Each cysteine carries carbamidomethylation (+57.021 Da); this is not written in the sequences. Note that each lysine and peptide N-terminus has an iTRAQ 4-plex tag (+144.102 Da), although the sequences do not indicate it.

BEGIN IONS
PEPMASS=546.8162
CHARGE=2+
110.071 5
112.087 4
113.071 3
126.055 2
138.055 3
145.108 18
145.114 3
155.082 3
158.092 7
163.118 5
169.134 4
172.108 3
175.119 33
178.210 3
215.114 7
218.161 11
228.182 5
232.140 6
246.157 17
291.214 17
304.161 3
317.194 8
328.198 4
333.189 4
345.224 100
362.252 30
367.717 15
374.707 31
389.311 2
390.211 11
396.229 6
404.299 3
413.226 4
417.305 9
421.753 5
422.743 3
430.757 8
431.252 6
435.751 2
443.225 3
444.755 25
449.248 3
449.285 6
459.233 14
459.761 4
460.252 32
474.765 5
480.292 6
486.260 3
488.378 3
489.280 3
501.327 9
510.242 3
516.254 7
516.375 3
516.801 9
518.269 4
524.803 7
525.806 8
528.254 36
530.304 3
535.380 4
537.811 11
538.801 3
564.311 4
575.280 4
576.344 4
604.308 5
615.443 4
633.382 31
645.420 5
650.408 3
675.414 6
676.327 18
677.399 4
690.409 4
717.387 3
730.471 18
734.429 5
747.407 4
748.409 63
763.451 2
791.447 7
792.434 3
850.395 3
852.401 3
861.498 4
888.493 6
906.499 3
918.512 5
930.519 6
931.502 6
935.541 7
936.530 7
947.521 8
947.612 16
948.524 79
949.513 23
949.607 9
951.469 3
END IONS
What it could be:
* KTDDLGR: 50%
* KTDDIGR: 50%
I/L variants: identical fragment masses.
Observed mass: 1091.618 Da
Peak labels (first sequence): 345.22 is y3, 748.41 is b4, 175.12 is y1, 460.25 is y4, 374.71 is b4^2, 633.38 is b3, 145.11 is tag ion, 676.33 is y6, 537.81 is p-H2O^2, 417.31 is b1, 501.33 is b2-NH3, 158.09 is y1-NH3, 215.11 is y2-NH3, 232.14 is y2, 431.25 is b5^2, 918.51 is b6, 459.76 is b6^2, 861.50 is b5, 575.28 is y5, 328.20 is y3-NH3, 112.09 is immonium R-NH3, 443.23 is y4-NH3, 422.74 is b5-NH3^2, 389.31 is a1

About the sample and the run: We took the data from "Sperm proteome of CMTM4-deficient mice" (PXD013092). The biological source of the sample is Mus musculus. Conditions of this sample: material: sperm; itraq mix: Cmtm4 knockout and wild type. The protease here was trypsin. Spectra from Q Exactive.